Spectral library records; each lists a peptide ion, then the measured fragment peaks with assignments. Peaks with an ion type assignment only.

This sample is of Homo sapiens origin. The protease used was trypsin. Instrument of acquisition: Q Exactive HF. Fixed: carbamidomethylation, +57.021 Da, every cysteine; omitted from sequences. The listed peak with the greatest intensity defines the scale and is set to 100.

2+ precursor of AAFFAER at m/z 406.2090
115.087 21 a2
120.081 100 imm F
143.081 7 b2
175.119 36 y1
375.196 21 y3
522.266 47 y4
669.334 31 y5
Est. probability: 95%